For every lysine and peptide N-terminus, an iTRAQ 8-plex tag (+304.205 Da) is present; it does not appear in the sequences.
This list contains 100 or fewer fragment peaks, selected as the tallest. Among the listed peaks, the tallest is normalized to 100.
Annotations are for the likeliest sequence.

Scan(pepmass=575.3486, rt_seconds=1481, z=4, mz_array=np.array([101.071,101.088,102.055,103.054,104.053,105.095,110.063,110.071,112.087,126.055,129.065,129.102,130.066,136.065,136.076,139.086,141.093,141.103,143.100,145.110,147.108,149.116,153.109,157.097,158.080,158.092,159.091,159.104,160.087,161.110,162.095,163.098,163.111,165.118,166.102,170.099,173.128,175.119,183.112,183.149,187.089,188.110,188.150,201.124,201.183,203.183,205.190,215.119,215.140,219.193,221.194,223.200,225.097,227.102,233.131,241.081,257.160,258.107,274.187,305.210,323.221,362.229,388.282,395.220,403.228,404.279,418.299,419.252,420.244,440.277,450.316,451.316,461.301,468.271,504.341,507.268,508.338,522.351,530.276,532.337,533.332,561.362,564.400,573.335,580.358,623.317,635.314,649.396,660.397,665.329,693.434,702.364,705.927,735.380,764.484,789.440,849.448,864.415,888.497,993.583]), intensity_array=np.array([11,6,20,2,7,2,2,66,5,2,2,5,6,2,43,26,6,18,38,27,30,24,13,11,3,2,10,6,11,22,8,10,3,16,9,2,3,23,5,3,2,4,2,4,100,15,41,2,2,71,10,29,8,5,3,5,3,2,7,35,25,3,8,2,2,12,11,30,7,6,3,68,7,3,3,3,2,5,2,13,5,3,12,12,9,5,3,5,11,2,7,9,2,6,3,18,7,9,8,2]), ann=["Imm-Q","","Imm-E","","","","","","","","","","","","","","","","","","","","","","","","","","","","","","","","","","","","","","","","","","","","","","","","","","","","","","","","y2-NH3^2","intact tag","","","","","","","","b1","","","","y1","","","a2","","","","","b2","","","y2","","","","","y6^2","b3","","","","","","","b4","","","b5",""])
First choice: NLQEVLGEDKLK, probability 0.90
Molecular formula: C81[13C]21H176N25[15N]3O30
Theoretical neutral mass: 2297.3723 Da
Precursor mass error: -3.0 ppm
Intensity explained: 20%
Backbone bonds with an ion: 8 of 11
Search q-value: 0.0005
From protein: Tyrosine--tRNA ligase (A0A3Q1FK66)
Protein's organism: Acanthochromis polyacanthus
Observed mass: 2297.365 Da
Order not shown by the fragments: G7-K10

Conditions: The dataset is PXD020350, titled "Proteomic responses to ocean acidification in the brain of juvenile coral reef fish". Sample from Acanthochromis polyacanthus. Conditions of this sample: material: whole brain; time: juvenile, 5 weeks old; extract: protein, tryptic peptides, SCX fractionated; mixed channels: control and elevated CO2 (short-term, long-term, inter-generational) for sensitive and tolerant parental phenotypes. enzyme=trypsin. Acquisition was done on Q Exactive HF.